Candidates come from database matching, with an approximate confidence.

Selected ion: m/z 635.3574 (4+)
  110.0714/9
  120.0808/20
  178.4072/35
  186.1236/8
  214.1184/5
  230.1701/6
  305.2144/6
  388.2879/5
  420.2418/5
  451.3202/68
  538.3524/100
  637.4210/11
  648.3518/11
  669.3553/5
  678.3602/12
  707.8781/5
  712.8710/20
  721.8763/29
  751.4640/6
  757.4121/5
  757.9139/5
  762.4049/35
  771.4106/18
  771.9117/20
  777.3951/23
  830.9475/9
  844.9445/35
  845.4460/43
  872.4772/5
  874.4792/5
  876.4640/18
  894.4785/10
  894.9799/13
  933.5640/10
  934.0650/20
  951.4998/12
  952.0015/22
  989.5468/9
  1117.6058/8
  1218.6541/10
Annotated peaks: imm H (110.0714), imm F (120.0808), VN-CO internal (186.1236), VN internal (214.1184), intact tag (305.2144), b1 (420.2418), y1 (451.3202), y2 (538.3524), y3 (637.4210), b3 (648.3518), b9++ (678.3602), b10-H2O++ (712.8710), b10++ (721.8763), y4 (751.4640), b11-H2O++ (762.4049), b11++ (771.4106), b11++ isotope (771.9117), b4 (777.3951), b12++ (844.9445), b12++ isotope (845.4460), b5 (876.4640), b13++ (894.4785), b13++ isotope (894.9799), b14++ (951.4998), b14++ isotope (952.0015), b6 (989.5468), b7 (1117.6058), b8 (1218.6541)
Best hit: [+304.2071]-DLDEVLQTHSVFVNVSK[+304.2071] (confidence 99%)
Mods: a TMTpro tag on the N-terminus and a TMTpro tag on K17
Monoisotopic mass: 2537.3986 Da
Mass error: +0.7 ppm
Bond coverage: 15 of 16
Species: Homo sapiens
Order taken from the database: L2-D3

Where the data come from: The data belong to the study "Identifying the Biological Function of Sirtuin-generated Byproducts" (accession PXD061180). Taxon: Homo sapiens. Sample conditions: strain: HCT116; material: cell lysate; extract: soluble fraction after 48-58 °C heat gradient; multiplexed treatments: water control, O-acetyl-ADP-ribose, ADP-ribose, nicotinamide, NAD, AMP (1 mM each). Digested with trypsin. How were the spectra acquired? On Orbitrap Fusion Lumos, using HCD.